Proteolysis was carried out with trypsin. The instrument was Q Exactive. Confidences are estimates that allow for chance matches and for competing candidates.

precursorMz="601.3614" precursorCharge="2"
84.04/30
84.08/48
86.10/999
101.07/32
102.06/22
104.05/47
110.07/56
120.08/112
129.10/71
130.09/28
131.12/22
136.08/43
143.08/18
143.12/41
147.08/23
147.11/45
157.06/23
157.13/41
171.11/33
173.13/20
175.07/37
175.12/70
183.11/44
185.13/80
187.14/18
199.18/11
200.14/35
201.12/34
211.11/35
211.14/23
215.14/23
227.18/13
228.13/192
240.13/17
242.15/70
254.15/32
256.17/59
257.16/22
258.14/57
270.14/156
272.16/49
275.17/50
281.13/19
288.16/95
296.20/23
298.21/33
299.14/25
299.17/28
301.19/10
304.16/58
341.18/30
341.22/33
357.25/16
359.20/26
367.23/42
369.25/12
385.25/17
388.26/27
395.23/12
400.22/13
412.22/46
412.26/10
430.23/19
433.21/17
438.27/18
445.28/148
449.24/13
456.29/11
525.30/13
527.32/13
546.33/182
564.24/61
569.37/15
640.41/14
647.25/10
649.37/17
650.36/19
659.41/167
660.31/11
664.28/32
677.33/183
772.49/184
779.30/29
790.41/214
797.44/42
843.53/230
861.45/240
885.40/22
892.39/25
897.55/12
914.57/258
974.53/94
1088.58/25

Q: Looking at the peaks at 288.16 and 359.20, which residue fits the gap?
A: Delta = 71.04; match: alanine (A) (residue mass 71.04).

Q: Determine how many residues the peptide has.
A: It has 12 residues.

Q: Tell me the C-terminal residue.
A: Lysine, symbol K.

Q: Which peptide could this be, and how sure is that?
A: SSIAALLTGLQK (99%)

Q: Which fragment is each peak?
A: 86.10: imm L/I | 914.57: y9 | 843.53: y8 | 772.49: y7 | 546.33: y5 | 659.41: y6 | 270.14: b3-H2O | 445.28: y4 | 288.16: b3 | 185.13: IA internal | 129.10: y1-H2O | 242.15: LQ internal | 256.17: IAA internal | 258.14: y2-NH3 | 275.17: y2 | 272.16: SIA internal | 84.08: imm K-NH3 | 412.22: b5-H2O | 147.11: y1 | 183.11: SI-H2O internal | 157.13: IA-CO internal | 143.12: GL-CO internal | 175.07: b2 | 201.12: SI internal | 298.21: ALL internal | 171.11: GL internal | 101.07: imm Q | 254.15: SIA-H2O internal | 341.18: b4-H2O | 84.04: imm Q-NH3 | 130.09: y1-NH3 | 299.17: GLQ internal | 388.26: y3 | 359.20: b4 | 157.06: b2-H2O | 215.14: LT internal | 147.08: a2 | 257.16: y2-H2O | 173.13: SI-CO internal | 430.23: b5 | 187.14: LT-CO internal | 143.08: AA internal | 385.25: LLTG internal | 400.22: TGLQ internal | 525.30: b6-H2O | 227.18: LL internal | 369.25: IAAL internal | 897.55: y9-NH3 | 199.18: LL-CO internal
Further peaks fit a co-eluting peptide: LNLALLMEER/2 at m/z 601.34, with 175.12: y1 | 228.13: b2 | 304.16: y2 | 341.22: b3 | 412.26: b4 | 433.21: y3 | 564.24: y4 | 677.33: y5 | 790.41: y6 | 861.45: y7 | 974.53: y8 | 1088.58: y9